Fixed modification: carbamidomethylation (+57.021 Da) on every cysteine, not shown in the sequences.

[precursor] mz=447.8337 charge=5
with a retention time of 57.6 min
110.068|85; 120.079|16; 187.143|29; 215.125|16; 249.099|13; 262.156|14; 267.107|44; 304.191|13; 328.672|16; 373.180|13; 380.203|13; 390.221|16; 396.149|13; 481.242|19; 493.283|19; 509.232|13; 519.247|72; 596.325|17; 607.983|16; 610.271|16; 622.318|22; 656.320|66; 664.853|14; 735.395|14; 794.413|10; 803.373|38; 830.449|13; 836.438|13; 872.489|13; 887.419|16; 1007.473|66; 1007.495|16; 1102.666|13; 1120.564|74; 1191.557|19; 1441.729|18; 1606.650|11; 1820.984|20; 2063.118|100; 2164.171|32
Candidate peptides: {"ATIEHEILHALGFFHEQSR": 0.90}
Calculated monoisotopic mass: 2234.1232 Da
Matched intensity: 38%
Protein's organism: Mus musculus
Observed mass: 2234.132 Da
Order taken from the database: A1-I7, L8-A10, G12-F13, E16-Q17, S18-R19
Fragment ions: y9 = 1120.564 | y4 = 519.247 | y8 = 1007.473 | y5 = 656.320 | y6 = 803.373 | y12³⁺ = 481.242 | y12 = 1441.729 | imm(F) = 120.079 | y2 = 262.156 | y3-NH3 = 373.180 | b7 = 794.413

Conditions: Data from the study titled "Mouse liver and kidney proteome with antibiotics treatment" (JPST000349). This sample is of Mus musculus origin. Liver and kidney membrane fractions (crude and plasma membrane), digested and analysed on a TripleTOF 5600 in information-dependent acquisition mode. Proteolytic enzyme: trypsin. Instrument | TripleTOF 5600.